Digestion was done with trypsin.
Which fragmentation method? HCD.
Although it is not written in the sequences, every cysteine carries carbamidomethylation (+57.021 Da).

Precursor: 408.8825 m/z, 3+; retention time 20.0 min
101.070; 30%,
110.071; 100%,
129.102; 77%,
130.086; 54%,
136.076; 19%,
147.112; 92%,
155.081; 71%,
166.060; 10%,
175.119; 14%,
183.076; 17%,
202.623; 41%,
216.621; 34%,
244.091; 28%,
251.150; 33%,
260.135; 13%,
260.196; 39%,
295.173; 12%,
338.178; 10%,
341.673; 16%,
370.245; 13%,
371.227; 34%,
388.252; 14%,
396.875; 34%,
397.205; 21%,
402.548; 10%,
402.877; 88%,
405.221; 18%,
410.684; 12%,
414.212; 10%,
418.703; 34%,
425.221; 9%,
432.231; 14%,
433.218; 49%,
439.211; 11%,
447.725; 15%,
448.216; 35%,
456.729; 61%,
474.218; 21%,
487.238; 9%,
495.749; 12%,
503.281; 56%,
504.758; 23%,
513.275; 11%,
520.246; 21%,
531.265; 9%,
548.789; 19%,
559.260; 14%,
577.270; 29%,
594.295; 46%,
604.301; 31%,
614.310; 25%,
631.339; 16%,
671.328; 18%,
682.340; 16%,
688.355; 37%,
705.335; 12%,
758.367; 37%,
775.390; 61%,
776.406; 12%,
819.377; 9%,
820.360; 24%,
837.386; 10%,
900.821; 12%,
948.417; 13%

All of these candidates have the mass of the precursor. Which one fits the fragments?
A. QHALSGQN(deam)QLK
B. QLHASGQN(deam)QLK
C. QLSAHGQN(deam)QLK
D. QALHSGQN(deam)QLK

D: QALHSGQN(deam)QLK. Matched b and y ions by option: 10 for A, 10 for B, 9 for C and 12 for D.

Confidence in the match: 98%
Fragment assignments:
m/z 101.070: a1
m/z 110.071: imm H
m/z 129.102: y1-H2O
m/z 130.086: y1-NH3
m/z 147.112: y1
m/z 183.076: b2-NH3
m/z 216.621: b4-H2O++
m/z 244.091: int QN(deam)
m/z 251.150: int LH
m/z 260.135: b5-H2O++
m/z 260.196: y2
m/z 295.173: b3-H2O
m/z 338.178: int LHS
m/z 370.245: y3-H2O
m/z 371.227: y3-NH3
m/z 388.252: y3
m/z 402.877: p-H2O+++
m/z 410.684: b8-NH3++
m/z 432.231: b4-H2O
m/z 433.218: b4-NH3
m/z 447.725: y8-H2O++
m/z 448.216: y8-NH3++
m/z 456.729: y8++
m/z 474.218: b9-H2O++
m/z 503.281: y4
m/z 504.758: y9-NH3++
m/z 513.275: y9++
m/z 520.246: b5-NH3
m/z 548.789: y10++
m/z 577.270: b6-NH3
m/z 594.295: b6
m/z 614.310: y5-NH3
m/z 631.339: y5
m/z 671.328: y6-NH3
m/z 688.355: y6
m/z 705.335: b7-NH3
m/z 758.367: y7-NH3
m/z 775.390: y7
m/z 819.377: b8-H2O
m/z 820.360: b8-NH3
m/z 837.386: b8
m/z 948.417: b9-NH3